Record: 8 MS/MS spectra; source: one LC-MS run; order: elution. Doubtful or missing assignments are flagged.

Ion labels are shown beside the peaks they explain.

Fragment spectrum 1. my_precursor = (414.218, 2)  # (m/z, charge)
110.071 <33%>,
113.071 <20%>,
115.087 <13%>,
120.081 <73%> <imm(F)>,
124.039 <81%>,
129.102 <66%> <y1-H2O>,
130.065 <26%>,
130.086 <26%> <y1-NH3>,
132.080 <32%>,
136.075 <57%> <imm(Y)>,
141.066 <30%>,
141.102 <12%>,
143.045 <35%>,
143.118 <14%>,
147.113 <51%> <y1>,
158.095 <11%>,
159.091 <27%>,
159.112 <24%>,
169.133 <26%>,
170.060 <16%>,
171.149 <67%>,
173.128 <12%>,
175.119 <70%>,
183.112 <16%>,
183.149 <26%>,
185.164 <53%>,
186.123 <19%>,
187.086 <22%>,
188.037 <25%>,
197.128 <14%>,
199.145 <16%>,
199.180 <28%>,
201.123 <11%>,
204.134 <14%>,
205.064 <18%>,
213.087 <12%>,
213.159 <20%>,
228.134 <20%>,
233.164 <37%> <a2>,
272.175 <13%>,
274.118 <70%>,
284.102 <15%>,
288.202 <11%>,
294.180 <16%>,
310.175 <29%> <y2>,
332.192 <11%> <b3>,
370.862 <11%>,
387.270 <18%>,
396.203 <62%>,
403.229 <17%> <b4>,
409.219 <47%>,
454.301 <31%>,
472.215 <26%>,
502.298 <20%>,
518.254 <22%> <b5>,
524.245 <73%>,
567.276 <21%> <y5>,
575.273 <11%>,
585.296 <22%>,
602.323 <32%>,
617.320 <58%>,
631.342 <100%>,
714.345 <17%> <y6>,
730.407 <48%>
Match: IFAADYK - more likely than not
Measured neutral mass: 826.421 Da

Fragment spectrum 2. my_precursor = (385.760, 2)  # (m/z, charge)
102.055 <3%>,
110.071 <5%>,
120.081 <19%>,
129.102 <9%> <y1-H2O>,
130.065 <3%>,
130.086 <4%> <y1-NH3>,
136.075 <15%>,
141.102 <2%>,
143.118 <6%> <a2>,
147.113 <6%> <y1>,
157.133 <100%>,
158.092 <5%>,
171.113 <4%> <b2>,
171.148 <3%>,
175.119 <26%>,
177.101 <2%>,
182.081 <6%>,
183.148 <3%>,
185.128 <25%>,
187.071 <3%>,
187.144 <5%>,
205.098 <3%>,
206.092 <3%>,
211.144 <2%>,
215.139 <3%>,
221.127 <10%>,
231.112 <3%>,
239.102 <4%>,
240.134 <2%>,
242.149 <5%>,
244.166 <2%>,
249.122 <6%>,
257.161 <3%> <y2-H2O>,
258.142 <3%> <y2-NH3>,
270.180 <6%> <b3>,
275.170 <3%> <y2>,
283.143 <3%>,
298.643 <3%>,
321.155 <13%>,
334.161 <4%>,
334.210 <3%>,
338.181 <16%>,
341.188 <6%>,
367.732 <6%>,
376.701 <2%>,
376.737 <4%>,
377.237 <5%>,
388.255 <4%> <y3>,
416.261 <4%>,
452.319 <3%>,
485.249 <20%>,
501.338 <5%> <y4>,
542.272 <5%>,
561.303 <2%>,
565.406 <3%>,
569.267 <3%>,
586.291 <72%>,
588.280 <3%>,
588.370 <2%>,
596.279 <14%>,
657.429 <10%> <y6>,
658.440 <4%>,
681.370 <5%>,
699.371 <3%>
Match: LGVLLQK - highly likely
Modified residues: none | Explained intensity: 12% | Measured neutral mass: 769.505 Da | Specificity: one end was not made by the enzyme | Order taken from the database: none

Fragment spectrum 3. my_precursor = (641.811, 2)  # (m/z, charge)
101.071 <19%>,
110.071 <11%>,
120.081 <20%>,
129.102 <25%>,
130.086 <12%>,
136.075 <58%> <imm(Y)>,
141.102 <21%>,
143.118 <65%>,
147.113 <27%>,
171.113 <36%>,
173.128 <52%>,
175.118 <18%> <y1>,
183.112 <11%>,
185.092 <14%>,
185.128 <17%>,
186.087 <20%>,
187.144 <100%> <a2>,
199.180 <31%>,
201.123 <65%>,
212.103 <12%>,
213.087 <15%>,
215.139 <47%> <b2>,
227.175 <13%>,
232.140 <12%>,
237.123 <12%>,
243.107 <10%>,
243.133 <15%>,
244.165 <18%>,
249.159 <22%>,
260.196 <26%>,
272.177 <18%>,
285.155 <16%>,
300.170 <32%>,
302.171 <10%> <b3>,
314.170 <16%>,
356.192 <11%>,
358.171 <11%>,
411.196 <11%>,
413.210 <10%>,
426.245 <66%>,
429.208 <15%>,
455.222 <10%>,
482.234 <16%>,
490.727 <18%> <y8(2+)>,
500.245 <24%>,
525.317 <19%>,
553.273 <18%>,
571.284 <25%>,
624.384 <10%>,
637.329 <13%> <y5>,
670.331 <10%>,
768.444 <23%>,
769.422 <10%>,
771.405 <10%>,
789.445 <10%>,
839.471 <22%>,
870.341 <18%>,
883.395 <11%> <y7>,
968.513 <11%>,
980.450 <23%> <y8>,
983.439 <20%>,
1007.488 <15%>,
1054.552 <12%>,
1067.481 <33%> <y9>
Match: TISPDMYEGIR at M+1 - almost certain
Modified residues: none | Explained intensity: 23% | Measured neutral mass: 1281.607 Da (M+1 peak) | Order taken from the database: T1-I2, D5-M6, Y7-I10

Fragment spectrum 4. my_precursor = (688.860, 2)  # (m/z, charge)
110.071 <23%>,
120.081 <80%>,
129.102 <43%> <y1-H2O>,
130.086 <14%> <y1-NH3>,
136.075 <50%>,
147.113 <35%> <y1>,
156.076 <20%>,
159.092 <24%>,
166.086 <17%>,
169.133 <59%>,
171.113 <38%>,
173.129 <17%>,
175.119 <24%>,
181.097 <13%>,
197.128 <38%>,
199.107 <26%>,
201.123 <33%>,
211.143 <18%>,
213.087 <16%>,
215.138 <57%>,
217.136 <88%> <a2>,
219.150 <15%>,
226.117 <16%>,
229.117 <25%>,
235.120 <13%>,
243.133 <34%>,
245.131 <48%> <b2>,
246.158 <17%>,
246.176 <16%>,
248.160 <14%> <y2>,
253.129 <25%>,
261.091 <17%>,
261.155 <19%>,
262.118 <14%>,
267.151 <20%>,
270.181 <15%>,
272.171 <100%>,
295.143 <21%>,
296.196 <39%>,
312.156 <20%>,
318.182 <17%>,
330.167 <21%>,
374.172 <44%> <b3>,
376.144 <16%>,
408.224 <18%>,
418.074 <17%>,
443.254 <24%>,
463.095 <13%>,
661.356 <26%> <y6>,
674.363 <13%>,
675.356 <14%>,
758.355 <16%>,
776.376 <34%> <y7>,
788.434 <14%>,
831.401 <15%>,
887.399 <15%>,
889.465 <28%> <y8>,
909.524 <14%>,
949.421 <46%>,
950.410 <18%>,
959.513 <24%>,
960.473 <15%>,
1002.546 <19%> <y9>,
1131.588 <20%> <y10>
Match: IMELLDGNLETK at M+1 - almost certain
Modified residues: none | Explained intensity: 24% | Measured neutral mass: 1375.705 Da (M+1 peak) | Order taken from the database: I1-M2, G7-E10

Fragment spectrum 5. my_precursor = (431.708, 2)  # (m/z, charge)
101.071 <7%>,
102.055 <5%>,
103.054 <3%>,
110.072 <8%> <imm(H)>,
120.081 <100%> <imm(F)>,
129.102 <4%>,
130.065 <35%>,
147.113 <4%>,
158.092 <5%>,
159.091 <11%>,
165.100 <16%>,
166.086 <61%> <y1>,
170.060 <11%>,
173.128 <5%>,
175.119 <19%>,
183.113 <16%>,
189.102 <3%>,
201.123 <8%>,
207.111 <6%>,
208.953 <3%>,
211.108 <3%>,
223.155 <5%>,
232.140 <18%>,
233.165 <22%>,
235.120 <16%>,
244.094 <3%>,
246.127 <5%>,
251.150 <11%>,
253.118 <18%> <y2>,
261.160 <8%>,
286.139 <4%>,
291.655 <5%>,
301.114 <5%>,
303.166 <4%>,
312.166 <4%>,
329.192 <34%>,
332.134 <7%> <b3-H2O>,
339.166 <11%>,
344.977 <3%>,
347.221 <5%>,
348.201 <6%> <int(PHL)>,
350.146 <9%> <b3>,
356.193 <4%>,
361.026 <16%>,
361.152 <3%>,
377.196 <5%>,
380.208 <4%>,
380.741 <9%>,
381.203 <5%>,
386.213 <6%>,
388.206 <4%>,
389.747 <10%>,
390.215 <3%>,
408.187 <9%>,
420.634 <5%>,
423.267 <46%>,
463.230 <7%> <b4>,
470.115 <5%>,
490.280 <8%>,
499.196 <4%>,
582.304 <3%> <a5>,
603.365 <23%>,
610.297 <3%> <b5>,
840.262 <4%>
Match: DPHLFSF - highly likely
Modified residues: none | Explained intensity: 31% | Measured neutral mass: 861.401 Da | Specificity: one end was not made by the enzyme | Order taken from the database: D1-H3

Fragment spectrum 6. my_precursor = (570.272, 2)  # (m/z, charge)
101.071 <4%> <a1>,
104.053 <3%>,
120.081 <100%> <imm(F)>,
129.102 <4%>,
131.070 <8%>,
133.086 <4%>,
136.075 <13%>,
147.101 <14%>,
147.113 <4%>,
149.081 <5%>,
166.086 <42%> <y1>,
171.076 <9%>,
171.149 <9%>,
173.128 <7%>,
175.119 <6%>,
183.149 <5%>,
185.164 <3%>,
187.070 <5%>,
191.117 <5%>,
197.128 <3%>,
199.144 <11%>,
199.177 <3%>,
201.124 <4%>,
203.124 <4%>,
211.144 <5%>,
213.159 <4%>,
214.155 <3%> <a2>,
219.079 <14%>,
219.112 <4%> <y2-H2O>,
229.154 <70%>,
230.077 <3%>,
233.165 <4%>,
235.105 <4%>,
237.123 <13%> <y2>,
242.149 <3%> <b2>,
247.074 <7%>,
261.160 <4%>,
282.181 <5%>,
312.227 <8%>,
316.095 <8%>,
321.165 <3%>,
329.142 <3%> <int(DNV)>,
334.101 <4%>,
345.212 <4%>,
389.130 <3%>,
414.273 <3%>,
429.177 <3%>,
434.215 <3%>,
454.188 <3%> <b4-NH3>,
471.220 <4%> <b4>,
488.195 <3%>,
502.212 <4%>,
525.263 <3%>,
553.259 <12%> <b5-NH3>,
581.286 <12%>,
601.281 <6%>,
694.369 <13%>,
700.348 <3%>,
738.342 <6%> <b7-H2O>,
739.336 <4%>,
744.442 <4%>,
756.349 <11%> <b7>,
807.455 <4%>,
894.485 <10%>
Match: QIDNVADFAF - almost certain
Modified residues: none | Explained intensity: 37% | Measured neutral mass: 1138.529 Da | Specificity: one end was not made by the enzyme | Order taken from the database: Q1-I2, D3-N4, V5-D7

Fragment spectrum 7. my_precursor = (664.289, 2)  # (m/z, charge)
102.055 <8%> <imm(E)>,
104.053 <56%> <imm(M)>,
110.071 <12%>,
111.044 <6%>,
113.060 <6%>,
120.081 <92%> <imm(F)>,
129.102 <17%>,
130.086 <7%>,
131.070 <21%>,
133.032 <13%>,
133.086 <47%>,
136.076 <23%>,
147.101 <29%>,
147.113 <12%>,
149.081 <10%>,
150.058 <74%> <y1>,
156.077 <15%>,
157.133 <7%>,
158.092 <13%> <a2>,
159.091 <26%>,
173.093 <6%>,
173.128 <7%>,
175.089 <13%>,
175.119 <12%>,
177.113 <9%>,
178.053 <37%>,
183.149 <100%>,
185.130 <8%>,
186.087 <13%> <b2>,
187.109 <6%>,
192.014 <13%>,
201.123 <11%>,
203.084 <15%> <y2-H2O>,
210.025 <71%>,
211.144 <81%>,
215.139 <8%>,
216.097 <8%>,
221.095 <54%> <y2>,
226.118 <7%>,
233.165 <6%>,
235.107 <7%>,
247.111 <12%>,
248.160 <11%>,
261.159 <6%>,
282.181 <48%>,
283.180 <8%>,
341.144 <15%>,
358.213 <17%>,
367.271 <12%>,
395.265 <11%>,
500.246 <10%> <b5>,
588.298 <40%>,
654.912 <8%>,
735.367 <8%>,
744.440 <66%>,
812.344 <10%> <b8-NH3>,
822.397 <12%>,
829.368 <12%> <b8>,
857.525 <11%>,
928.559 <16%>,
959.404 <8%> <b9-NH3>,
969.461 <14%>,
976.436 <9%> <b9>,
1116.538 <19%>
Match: NATNVEEAFMAM - almost certain
Modified residues: none | Explained intensity: 27% | Measured neutral mass: 1326.563 Da | Specificity: one end was not made by the enzyme | Order taken from the database: N1-A2, T3-V5, E6-A8

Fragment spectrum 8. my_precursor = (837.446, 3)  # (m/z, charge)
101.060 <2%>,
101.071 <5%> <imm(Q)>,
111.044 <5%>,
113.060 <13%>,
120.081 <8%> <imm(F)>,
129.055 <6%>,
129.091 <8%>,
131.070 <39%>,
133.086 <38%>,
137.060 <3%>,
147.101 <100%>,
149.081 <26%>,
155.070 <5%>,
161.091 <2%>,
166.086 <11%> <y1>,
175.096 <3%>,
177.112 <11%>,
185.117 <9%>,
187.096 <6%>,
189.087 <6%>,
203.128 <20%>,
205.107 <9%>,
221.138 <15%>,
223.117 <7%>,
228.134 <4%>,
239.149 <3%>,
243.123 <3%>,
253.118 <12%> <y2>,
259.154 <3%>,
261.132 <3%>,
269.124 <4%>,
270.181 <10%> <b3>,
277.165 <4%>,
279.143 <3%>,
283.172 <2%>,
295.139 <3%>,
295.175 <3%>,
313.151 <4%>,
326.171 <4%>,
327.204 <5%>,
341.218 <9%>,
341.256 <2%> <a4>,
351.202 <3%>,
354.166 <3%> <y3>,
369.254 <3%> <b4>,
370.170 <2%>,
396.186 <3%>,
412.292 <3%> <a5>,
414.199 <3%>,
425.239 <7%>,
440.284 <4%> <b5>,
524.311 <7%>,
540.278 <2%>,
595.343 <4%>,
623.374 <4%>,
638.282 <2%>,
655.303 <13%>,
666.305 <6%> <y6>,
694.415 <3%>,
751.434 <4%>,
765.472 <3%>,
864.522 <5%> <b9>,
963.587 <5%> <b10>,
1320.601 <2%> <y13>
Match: VGLVAPIDVVVQPGNTGLDPSQTSF - highly likely
Modified residues: none | Explained intensity: 15% | Measured neutral mass: 2509.316 Da | Specificity: one end was not made by the enzyme | Order taken from the database: V1-L3, P6-V9, V11-Q12, P13-D19, P20-Q22

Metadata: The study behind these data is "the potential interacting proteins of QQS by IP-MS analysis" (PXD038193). Biological source: Arabidopsis thaliana. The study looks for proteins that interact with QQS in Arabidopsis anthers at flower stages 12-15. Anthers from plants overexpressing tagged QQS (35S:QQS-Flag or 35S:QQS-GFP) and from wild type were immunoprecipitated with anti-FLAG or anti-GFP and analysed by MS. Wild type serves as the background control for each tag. The sample: material: anthers; time: flower stage 12-15; genotype: QQS overexpression (35S:QQS-GFP); extract: anti-GFP immunoprecipitation. Enzyme: trypsin. Tandem mass spectra were obtained on LTQ by means of HCD fragmentation.